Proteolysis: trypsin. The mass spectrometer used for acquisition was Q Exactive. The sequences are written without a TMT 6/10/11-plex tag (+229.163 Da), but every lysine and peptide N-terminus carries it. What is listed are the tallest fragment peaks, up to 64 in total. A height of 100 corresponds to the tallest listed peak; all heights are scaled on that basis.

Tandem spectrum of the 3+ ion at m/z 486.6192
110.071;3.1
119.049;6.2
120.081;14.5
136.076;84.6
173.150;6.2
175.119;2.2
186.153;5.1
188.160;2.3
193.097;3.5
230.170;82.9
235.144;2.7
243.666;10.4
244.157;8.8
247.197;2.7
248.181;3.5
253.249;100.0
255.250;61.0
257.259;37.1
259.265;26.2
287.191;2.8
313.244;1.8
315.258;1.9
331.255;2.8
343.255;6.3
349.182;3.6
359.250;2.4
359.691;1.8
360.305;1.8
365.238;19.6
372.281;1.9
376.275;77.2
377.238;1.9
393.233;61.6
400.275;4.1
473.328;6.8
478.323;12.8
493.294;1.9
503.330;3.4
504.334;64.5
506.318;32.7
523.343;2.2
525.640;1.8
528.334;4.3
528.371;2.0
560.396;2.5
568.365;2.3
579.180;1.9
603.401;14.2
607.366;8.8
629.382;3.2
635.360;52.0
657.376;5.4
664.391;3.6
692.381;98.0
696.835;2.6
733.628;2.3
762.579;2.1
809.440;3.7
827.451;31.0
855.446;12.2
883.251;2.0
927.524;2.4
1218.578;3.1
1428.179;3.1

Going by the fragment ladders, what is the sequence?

For the precursor at m/z 486.6192 in charge state 3+, the neutral mass is 1456.836 Da.

In the y series, reading runs from the C-terminus and begins at water plus a proton (19.018):
y1 376.275: +357.257 = K(+229.16)
y2 504.334: +128.059 = Q
y3 603.401: +99.067 = V
Gap between the last y ion and the whole peptide (MH+): 854.44 = a gap of unknown composition

Start at 1.007 (a proton) and follow the b series from the N-terminus:
b1 393.233: +392.226 = Y with the terminal +229.16
b2 506.318: +113.085 = L/I
b3 635.360: +129.042 = E
b4 692.381: +57.021 = G
b5 855.446: +163.065 = Y
Subtract the last b ion from the whole peptide (MH+, less water): 584.39 = a gap of unknown composition

The matched sequence, YIEGYVQK, has a theoretical mass of 1456.833 Da. The masses do not tell L from I, so that choice is not read from the ladders.

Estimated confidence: 99%
Peak identities: {"376.275": "y(1)+", "504.334": "y(2)+", "603.401": "y(3)+", "393.233": "b(1)+", "506.318": "b(2)+", "635.360": "b(3)+", "692.381": "b(4)+", "855.446": "b(5)+", "359.250": "y(1)-NH3+", "244.157": "y(2)-NH3++", "365.238": "a(1)+", "478.323": "a(2)+", "607.366": "a(3)+", "664.391": "a(4)+", "827.451": "a(5)+", "136.076": "imm Y", "230.170": "intact tag"}